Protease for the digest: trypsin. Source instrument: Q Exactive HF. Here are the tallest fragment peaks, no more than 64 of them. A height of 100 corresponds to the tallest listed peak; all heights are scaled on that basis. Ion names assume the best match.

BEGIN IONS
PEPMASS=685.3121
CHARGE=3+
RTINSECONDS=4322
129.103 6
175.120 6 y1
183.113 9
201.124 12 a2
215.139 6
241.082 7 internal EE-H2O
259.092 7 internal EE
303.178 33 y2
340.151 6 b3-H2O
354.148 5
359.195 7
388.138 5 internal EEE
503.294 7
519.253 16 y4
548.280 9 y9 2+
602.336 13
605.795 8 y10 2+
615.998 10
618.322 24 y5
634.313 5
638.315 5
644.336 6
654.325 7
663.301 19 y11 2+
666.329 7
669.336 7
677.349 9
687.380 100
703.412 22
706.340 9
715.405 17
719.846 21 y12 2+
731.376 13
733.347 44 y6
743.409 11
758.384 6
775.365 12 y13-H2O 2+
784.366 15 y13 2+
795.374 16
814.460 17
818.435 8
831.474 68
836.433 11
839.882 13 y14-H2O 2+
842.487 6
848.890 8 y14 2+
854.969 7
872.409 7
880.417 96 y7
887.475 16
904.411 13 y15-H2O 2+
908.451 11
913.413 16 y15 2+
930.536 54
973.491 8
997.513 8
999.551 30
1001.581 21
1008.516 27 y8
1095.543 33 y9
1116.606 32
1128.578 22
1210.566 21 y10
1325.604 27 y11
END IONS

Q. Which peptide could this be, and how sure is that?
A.
1. EVEEELDDSKFDVTDQR	very high, 99%

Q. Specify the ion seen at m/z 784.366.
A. m/z 784.366 is labelled y13 2+, which refers to the last 13 residues (ELDDSKFDVTDQR), charge 2+.